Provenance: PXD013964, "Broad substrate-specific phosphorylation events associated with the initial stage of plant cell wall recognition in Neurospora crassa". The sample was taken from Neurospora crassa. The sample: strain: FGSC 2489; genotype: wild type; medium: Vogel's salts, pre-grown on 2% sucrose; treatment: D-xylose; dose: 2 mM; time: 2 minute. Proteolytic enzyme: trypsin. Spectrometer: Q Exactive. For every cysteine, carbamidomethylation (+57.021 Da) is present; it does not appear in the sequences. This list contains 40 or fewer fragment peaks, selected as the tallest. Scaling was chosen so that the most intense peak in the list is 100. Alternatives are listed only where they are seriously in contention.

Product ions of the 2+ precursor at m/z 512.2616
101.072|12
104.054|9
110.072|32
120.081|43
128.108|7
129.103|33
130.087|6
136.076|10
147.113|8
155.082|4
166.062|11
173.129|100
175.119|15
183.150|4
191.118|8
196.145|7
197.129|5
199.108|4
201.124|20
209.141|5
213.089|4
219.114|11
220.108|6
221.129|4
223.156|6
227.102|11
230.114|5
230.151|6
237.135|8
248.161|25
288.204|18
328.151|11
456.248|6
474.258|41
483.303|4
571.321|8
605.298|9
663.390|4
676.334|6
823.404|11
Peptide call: TVFAMPETK
Probability: 99%
Chemical formula: C46H74N10O14S | Calculated monoisotopic mass: 1022.5107 Da | Error: -2.0 ppm | Intensity explained: 67% | Bond coverage: 6 of 8 | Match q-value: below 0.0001 | Protein: Small ribosomal subunit protein mS47 (ehd3, Q1K7A4) | Residues: 190-198 | Organism: Neurospora crassa | Neutral mass: 1022.509 Da | Order not shown by the fragments: T1-V2, P6-E7
Labelled peaks: 104.054 is imm. M, 120.081 is imm. F, 129.103 is y1-H2O, 130.087 is y1-NH3, 147.113 is y1, 173.129 is a2, 191.118 is internal FA-CO, 199.108 is internal PE-CO, 201.124 is b2, 219.114 is internal FA, 227.102 is internal PE, 230.151 is y2-H2O, 248.161 is y2, 328.151 is internal PET, 456.248 is y4-H2O, 474.258 is y4, 605.298 is y5, 676.334 is y6, 823.404 is y7